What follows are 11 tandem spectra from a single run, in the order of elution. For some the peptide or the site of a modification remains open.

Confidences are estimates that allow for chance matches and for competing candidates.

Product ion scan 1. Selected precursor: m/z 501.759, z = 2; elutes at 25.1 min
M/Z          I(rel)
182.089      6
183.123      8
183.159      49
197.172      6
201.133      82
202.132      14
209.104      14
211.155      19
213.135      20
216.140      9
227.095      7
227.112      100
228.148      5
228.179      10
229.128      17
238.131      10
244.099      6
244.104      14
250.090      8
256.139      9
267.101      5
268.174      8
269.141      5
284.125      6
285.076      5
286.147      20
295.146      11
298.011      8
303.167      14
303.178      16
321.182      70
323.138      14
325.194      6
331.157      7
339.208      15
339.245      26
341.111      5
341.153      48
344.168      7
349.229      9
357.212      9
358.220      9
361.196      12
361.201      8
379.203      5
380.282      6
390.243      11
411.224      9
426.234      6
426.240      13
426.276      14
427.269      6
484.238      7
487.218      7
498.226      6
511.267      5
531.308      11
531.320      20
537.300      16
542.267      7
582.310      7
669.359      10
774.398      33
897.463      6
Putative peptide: DLGGEPIKSS
How sure: highly likely, 90%
Elemental formula: C42H71N11O17
Bond coverage: 4 of 9
Peak annotations: 321.182 (y3) | 531.308 (y5) | 774.398 (y8) | 897.463 (b9) | 303.167 (y3-H2O)

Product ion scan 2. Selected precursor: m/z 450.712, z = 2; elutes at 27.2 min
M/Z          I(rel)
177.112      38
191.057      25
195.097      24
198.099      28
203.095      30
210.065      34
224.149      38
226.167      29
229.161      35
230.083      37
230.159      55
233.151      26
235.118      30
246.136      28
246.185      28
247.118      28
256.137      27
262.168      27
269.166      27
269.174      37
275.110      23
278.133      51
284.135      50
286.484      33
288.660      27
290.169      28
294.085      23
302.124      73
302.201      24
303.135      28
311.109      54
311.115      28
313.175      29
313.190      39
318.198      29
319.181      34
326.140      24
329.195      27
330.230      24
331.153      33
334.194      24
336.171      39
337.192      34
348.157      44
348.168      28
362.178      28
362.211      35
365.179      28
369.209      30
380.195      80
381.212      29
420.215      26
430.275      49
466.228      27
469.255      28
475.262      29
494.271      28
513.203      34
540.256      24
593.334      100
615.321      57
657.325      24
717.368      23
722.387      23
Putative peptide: DGAYM(+15.99)TKV
How sure: highly likely, 90%
Elemental formula: C38H61N9O14S
Bond coverage: 3 of 7
Peak annotations: 246.185 (y2) | 494.271 (y4) | 657.325 (y5)

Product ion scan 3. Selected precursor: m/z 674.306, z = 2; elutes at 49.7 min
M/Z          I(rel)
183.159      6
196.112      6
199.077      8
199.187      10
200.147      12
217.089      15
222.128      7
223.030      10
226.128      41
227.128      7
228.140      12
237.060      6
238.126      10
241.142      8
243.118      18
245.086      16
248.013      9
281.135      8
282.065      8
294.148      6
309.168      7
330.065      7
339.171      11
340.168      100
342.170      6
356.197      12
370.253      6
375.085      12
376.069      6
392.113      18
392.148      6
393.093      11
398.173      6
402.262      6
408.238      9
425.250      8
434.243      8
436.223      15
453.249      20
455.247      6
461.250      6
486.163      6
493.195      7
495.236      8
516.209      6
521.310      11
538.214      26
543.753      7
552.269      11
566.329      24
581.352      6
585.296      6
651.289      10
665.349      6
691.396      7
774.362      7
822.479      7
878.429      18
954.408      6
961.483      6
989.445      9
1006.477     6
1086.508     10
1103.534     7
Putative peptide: DEPQNLIKQNC[+45.9877]
How sure: highly likely, 90%
Peak annotations: 538.214 (y4) | 651.289 (y5) | 878.429 (y7) | 1006.477 (y8) | 1103.534 (y9) | 552.269 (y9^2) | 393.093 (y3-NH3) | 989.445 (y8-NH3) | 495.236 (y8-NH3^2) | 1086.508 (y9-NH3) | 543.753 (y9-NH3^2)

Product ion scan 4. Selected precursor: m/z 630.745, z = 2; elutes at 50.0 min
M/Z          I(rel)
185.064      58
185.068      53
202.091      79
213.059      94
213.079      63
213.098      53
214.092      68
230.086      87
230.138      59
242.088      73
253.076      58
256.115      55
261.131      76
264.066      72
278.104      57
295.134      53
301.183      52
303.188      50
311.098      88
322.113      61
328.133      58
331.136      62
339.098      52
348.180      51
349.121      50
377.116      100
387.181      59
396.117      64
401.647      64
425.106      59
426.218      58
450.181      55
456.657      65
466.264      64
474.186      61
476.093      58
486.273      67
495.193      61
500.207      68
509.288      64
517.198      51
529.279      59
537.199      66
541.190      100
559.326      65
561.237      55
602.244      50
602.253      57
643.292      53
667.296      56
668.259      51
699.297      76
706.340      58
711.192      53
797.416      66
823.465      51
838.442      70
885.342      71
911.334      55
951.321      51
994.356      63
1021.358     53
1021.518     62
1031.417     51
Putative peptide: DNGSGMC[+45.9877]KAGFAG
How sure: highly likely, 90%
Peak annotations: 699.297 (y7) | 1031.417 (y11) | 711.192 (b7)

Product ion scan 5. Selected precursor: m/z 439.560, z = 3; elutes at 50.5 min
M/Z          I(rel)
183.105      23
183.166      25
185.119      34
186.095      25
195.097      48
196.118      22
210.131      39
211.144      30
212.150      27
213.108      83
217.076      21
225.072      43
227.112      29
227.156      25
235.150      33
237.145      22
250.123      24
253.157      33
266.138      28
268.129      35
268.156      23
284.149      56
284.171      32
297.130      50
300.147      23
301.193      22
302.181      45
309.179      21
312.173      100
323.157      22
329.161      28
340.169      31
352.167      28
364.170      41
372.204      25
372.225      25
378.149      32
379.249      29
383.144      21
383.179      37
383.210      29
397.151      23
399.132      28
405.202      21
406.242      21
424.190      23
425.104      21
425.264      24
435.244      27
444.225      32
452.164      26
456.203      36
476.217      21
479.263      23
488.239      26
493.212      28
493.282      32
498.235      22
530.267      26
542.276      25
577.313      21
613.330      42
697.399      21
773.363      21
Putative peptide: unknown

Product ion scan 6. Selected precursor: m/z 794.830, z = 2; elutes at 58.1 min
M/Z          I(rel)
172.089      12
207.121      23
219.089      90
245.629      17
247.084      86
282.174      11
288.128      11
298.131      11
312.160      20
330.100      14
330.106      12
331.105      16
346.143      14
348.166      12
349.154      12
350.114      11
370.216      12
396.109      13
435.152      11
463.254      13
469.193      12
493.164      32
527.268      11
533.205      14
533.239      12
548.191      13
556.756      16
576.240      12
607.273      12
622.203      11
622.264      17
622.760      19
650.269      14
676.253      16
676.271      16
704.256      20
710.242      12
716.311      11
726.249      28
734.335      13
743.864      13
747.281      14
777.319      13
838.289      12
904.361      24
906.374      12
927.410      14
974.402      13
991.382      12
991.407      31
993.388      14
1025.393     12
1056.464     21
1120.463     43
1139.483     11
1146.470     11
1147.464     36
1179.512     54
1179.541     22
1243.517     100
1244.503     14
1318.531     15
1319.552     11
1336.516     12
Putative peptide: DMVPGKPM[+15.9949]C[+45.9877]VESFS
How sure: highly likely, 90%
Peak annotations: 469.193 (y4) | 1146.470 (y10) | 1243.517 (y11) | 622.264 (y11^2) | 346.143 (b3) | 1120.463 (b10) | 1179.512 (y11-CH4SO) | 1056.464 (b10-CH4SO) | 1318.531 (b12-H2O) | 622.760 (y11^2+i)

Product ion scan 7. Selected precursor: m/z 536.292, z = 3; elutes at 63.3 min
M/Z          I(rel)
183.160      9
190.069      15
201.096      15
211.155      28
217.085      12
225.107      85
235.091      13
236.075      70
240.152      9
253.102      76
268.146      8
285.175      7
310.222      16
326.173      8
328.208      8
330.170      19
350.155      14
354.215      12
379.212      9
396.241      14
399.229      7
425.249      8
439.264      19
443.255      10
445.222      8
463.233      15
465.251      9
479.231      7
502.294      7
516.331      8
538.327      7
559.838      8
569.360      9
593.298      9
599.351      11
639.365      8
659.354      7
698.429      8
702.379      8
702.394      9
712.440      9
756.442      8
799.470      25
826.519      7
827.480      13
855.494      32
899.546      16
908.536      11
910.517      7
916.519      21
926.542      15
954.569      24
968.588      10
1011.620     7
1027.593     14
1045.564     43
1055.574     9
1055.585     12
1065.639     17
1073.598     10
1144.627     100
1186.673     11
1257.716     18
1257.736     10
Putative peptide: DHPIVETLRQKAEA
How sure: highly likely, 90%
Elemental formula: C69H115N21O23
Bond coverage: 6 of 13
Peak annotations: 702.394 (y6) | 916.519 (y8) | 1045.564 (y9) | 1144.627 (y10) | 1257.716 (y11) | 463.233 (b4) | 659.354 (b11^2) | 399.229 (y7-H2O^2) | 445.222 (b4-H2O)

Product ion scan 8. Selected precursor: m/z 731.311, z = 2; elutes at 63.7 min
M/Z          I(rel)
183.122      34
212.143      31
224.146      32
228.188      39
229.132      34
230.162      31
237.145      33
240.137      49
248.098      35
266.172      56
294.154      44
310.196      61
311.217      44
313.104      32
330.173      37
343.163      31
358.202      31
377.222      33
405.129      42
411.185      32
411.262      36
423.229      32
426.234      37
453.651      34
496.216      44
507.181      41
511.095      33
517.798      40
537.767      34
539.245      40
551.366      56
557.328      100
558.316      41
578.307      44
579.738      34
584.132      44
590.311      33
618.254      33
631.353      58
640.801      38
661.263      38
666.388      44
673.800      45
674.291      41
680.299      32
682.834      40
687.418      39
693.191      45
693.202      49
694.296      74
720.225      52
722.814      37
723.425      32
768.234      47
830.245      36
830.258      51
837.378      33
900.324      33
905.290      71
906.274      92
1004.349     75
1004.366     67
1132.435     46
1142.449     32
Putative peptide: DLTKVHKEC[+45.9877]C[+45.9877]HG
How sure: highly likely, 90%
Peak annotations: 511.095 (y4) | 768.234 (y6) | 905.290 (y7) | 1004.349 (y8) | 1132.435 (y9) | 673.800 (y11^2) | 557.328 (b5)

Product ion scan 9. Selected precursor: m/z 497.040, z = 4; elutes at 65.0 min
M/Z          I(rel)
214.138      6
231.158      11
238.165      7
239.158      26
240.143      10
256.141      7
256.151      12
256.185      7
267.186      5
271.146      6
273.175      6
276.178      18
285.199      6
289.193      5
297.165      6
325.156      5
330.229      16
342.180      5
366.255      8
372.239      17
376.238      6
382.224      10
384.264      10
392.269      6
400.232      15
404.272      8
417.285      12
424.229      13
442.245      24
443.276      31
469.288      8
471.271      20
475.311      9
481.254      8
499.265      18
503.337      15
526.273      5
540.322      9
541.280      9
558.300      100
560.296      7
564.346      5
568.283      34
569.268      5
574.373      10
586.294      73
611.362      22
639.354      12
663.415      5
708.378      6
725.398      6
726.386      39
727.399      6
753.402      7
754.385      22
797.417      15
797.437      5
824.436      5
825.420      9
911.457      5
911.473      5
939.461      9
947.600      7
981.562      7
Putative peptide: DAVRGSPAANVGVKVFKKAA
How sure: almost certain, 99%
Elemental formula: C88H149N27O25
Bond coverage: 11 of 19
Peak annotations: 417.285 (y4) | 564.346 (y5) | 663.415 (y6) | 947.600 (y9) | 442.245 (b4) | 499.265 (b5) | 586.294 (b6) | 342.180 (b7^2) | 754.385 (b8) | 825.420 (b9) | 939.461 (b10) | 424.229 (b4-H2O) | 481.254 (b5-H2O) | 568.283 (b6-H2O) | 569.268 (b6-NH3) | 558.300 (a6) | 726.386 (a8) | 911.473 (a10) | 400.232 (internal VRGS) | 503.337 (internal KVFK)

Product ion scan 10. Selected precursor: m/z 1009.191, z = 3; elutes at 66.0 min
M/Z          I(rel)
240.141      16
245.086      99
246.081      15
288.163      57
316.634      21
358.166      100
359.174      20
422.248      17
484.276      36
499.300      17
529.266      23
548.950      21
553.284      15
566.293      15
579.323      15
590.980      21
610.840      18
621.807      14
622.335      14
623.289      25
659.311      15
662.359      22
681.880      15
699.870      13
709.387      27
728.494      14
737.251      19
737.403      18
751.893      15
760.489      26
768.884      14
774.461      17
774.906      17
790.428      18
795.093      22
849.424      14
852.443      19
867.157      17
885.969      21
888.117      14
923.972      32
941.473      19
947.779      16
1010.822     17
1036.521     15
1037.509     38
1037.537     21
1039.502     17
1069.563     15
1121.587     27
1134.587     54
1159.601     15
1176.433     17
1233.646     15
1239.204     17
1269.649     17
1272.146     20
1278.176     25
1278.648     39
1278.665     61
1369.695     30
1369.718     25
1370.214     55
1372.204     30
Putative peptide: DEILPTTPISEQKGGKPEPPAMPQPVPTA
How sure: about even, 60%
Peak annotations: 288.163 (y3) | 484.276 (y5) | 709.387 (y7) | 1278.176 (y25^2) | 358.166 (b3) | 1369.718 (b26^2) | 1269.649 (y25-NH3^2) | 849.424 (b8-H2O) | 774.906 (b15-H2O^2) | 1370.214 (b26^2+i)

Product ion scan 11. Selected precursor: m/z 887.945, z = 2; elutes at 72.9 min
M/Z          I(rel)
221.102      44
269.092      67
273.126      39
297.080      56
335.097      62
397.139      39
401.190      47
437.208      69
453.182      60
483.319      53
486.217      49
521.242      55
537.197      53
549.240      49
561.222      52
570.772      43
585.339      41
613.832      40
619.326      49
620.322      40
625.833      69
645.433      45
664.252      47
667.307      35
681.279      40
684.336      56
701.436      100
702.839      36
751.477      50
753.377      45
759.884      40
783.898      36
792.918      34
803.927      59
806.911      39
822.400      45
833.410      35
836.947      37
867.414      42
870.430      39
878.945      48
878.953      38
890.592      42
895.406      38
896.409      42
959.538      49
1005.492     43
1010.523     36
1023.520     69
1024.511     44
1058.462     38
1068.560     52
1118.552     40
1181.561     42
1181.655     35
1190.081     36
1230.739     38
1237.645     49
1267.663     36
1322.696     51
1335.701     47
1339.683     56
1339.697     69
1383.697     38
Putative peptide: DIC[+45.9877]FRTLKLTTPTYG
How sure: highly likely, 90%
Peak annotations: 437.208 (y4) | 681.279 (b5) | 895.406 (b7) | 1023.520 (b8) | 1237.645 (b10) | 619.326 (b10^2) | 664.252 (b5-NH3) | 1005.492 (b8-H2O) | 759.884 (b13-H2O^2) | 878.945 (precursor-H2O^2) | 896.409 (b7+i)

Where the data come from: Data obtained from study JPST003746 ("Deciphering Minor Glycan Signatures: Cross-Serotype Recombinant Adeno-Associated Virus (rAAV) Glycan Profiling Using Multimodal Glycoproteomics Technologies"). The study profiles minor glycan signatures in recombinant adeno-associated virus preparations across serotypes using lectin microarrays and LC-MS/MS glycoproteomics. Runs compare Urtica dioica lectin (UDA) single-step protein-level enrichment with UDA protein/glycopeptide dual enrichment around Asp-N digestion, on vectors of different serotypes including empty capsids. Sample conditions: organism: adeno-associated virus (recombinant vector); strain: AAV serotype 5; material: purified recombinant AAV vector preparation. Enzymatic digestion was performed using Asp-N. MS instrument: timsTOF fleX MALDI-2.